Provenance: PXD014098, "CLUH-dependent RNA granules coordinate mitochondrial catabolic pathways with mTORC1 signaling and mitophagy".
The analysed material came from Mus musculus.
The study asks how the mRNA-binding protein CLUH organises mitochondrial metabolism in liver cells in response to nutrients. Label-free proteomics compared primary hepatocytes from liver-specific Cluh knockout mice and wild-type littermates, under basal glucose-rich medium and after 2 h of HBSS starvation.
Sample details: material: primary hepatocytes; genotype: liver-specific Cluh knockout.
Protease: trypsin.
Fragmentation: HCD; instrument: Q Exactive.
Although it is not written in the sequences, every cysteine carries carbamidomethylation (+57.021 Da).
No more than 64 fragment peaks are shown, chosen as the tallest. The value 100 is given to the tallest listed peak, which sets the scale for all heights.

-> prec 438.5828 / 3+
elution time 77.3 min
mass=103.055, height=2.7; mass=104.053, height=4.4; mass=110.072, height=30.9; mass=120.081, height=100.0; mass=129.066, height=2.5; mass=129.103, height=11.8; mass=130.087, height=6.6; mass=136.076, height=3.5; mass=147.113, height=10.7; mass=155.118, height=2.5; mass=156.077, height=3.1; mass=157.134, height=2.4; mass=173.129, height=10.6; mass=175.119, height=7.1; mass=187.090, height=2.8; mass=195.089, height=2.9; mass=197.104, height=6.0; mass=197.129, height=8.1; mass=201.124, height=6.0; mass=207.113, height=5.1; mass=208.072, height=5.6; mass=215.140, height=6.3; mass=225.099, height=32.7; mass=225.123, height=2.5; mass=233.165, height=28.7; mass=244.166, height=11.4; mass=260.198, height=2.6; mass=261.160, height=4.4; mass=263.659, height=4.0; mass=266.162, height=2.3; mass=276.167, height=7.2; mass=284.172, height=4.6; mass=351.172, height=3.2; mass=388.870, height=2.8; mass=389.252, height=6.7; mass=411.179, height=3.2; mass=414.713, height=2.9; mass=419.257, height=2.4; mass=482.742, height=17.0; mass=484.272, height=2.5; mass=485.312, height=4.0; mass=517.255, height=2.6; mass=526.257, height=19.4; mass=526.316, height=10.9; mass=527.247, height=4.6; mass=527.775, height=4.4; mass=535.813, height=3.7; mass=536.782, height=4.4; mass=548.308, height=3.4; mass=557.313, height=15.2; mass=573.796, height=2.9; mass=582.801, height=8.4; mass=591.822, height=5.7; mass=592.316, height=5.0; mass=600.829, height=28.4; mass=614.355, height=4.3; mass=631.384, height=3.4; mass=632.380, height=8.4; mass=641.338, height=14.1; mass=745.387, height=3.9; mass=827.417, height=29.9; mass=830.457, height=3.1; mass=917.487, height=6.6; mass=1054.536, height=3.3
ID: LSFEAVRNIHK
ID confidence: 99%
Formula: C59H96N18O16; Calculated monoisotopic mass: 1312.7252 Da; Mass error: +1.1 ppm; Matched intensity: 43%; Bonds covered: 6 of 10; Organism: Mus musculus; Order not shown by the fragments: F3-E4, A5-N8
Fragment annotation: {"y1": 147.113, "y2": 284.172, "y7(2+)": 419.257, "y9(2+)": 557.313, "y10(2+)": 600.829, "b2": 201.124, "b8": 917.487, "y1-H2O": 129.103, "y1-NH3": 130.087, "y2-H2O": 266.162, "y9-H2O(2+)": 548.308, "y10-H2O(2+)": 591.822, "y10-NH3(2+)": 592.316, "a2": 173.129, "imm H": 110.072, "imm F": 120.081}